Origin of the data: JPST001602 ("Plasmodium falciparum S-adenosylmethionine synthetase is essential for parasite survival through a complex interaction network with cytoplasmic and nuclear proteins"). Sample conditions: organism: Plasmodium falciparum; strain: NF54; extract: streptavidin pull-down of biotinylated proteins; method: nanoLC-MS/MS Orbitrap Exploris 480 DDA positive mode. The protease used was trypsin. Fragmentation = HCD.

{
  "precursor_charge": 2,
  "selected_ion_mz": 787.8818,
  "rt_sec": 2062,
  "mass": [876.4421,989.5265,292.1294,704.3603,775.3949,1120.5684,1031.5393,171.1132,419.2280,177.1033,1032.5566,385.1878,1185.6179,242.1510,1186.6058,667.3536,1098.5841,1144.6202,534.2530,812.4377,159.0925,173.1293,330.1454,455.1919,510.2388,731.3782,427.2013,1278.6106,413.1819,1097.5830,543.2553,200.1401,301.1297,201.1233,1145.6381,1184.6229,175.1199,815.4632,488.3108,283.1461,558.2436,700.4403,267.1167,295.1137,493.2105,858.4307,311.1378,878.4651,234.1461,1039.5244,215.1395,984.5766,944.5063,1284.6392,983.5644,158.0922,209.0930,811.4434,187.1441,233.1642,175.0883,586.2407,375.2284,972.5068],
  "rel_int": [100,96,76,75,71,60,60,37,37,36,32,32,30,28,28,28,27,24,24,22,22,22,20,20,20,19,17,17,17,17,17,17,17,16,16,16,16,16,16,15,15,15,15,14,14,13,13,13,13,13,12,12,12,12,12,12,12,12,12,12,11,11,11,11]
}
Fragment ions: 234.1461 = y2, 419.2280 = y4, 534.2530 = y5, 704.3603 = y7, 775.3949 = y8, 876.4421 = y9, 989.5265 = y10, 1120.5684 = y11, 292.1294 = b3, 455.1919 = b4, 586.2407 = b5, 858.4307 = y9-H2O, 972.5068 = y10-NH3, 427.2013 = a4, 242.1510 = AGL internal
Peptide: SGFYMLTAGLDGQSK
Reliability: almost certain
PTMs: none | Monoisotopic mass: 1573.7446 Da | Error: +2.8 ppm | Bond coverage: 9 of 14